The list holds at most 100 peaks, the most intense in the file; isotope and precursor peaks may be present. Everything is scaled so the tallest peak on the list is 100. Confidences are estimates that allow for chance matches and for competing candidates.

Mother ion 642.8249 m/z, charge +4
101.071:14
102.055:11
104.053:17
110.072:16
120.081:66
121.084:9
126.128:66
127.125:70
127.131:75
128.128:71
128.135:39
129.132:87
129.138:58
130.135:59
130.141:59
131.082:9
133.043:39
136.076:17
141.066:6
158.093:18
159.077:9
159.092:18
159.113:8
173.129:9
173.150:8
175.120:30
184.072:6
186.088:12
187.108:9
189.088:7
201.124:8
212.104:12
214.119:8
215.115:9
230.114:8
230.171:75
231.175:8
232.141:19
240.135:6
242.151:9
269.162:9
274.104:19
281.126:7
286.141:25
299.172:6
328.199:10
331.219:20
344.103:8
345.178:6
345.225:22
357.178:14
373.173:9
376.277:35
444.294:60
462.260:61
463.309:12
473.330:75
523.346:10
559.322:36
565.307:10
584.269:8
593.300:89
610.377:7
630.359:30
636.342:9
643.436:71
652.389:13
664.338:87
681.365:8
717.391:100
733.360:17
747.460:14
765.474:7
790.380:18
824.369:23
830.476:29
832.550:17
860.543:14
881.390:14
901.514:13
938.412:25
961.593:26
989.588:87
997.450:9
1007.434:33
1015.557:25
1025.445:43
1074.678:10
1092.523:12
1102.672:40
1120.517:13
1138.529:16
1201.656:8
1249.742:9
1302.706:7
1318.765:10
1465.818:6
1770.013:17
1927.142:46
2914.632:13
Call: (tmt)-TMMAC(cam)GGSIQTSVNALSADVLGR
P(correct): 99%
Competing matches: none
Mods: a TMT 6/10/11-plex tag on the N-terminus and carbamidomethylation on C5
Calculated monoisotopic mass: 2567.2709 Da
Error: -0.1 ppm
Explained intensity: 69%
Backbone bonds with an ion: 21 of 22
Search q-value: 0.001
Neutral mass: 2567.270 Da
Order taken from the database: S12-V13
Peak identities: 101.07 -> imm. Q; 104.05 -> imm. M; 126.13 -> reporter; 127.13 -> reporter; 127.13 -> reporter; 128.13 -> reporter; 128.14 -> reporter; 129.13 -> reporter; 129.14 -> reporter; 130.14 -> reporter; 130.14 -> reporter; 131.08 -> int. SA-CO; 133.04 -> imm. C(cam); 141.07 -> int. SA-H2O; 158.09 -> y1-NH3; 159.08 -> int. SA; 159.11 -> int. SV-CO; 173.13 -> int. SI-CO; 175.12 -> y1; 186.09 -> int. NA; 187.11 -> int. SV; 189.09 -> int. TS; 201.12 -> int. SI; 212.10 -> int. QT-H2O; 214.12 -> int. VN; 215.12 -> y2-NH3; 230.11 -> int. QT; 230.17 -> cleaved tag; 231.18 -> cleaved tag isotope; 232.14 -> y2; 242.15 -> int. IQ; 274.10 -> int. SAD; 286.14 -> int. ADV; 299.17 -> int. NAL; 328.20 -> y3-NH3; 331.22 -> b1; 345.23 -> y3; 373.17 -> int. SADV; 444.29 -> y4; 462.26 -> b2; 559.32 -> y5; 565.31 -> a3; 593.30 -> b3; 630.36 -> y6; 636.34 -> a4; 664.34 -> b4; 717.39 -> y7; 824.37 -> b5; 830.48 -> y8; 881.39 -> b6; 901.51 -> y9; 938.41 -> b7; 997.45 -> a8; 1007.43 -> b8-H2O; 1015.56 -> y10; 1025.45 -> b8; 1120.52 -> b9-H2O; 1138.53 -> b9; 1201.66 -> y12; 1302.71 -> y13

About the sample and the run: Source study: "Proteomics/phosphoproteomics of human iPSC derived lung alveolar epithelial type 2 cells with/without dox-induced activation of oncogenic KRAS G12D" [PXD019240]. Sample from Homo sapiens. Sample conditions: strain: iPSC line with NKX2-1 GFP and SFTPC tdTomato reporters; material: iPSC-derived alveolar epithelial type 2 cells; genotype: doxycycline-inducible KRAS G12D in AAVS1; extract: whole proteome; tmt mix: doxycycline vs vehicle. Proteolysis was carried out with trypsin. Instrument = Q Exactive HF-X. Where isotope peaks gave a fragment's charge, it was converted to its singly charged m/z.